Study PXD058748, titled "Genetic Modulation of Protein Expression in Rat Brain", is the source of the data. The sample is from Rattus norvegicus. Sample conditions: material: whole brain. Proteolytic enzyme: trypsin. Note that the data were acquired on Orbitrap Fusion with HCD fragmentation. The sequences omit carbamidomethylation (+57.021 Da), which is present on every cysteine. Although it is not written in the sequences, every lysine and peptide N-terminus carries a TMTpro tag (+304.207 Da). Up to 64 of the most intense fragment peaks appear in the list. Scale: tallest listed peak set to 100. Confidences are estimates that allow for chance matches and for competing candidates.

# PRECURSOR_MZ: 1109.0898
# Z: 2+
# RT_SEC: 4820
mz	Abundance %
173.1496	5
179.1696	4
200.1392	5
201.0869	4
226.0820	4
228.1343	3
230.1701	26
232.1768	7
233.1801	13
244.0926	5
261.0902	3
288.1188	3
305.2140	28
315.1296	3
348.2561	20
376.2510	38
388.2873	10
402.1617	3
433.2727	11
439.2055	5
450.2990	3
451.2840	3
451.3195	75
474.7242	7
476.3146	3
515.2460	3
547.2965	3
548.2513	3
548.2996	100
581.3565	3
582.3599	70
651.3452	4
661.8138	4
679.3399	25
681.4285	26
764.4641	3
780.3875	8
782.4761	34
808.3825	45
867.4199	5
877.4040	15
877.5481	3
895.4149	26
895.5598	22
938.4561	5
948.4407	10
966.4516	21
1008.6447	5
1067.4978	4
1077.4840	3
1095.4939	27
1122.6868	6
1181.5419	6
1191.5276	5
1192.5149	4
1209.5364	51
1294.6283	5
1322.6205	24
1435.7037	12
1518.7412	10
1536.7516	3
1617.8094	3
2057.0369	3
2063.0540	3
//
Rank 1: AGDMESAENILTVMK
Conf.: secure
Elemental formula: C82[13C]14H163N19[15N]4O31S2 | Theoretical neutral mass: 2216.1678 Da | From protein: Leucine-rich PPR motif-containing protein, mitochondrial (Lrpprc, Q5SGE0) | Location: 244-258 | Species: Rattus norvegicus
Fragment matches: 548.2996 b3, 451.3195 y1, 582.3599 y2, 1209.5364 b9, 808.3825 b5, 376.2510 b1, 782.4761 y4, 305.2140 whole tag, 1095.4939 b8, 895.4149 b6, 681.4285 y3, 679.3399 b4, 1322.6205 b10, 895.5598 y5, 966.4516 b7, 348.2561 a1, 877.4040 b6-H2O, 1435.7037 b11, 433.2727 b2, 1518.7412 b12-H2O, 948.4407 b7-H2O, 780.3875 a5, 1181.5419 a9, 1122.6868 y7, 938.4561 a7, 244.0926 int EN, 867.4199 a6, 200.1392 int NI-CO, 1191.5276 b9-H2O, 1294.6283 a10, 1008.6447 y6, 226.0820 int EN-H2O, 651.3452 a4, 201.0869 int AE, 1067.4978 a8, 1192.5149 b9-NH3, 228.1343 int NI, 315.1296 int AEN, 1536.7516 b12, 1617.8094 b13-H2O, 402.1617 int SAEN, 261.0902 int ME, 288.1188 int ESA, 877.5481 y5-H2O, 1077.4840 b8-H2O, 764.4641 y4-H2O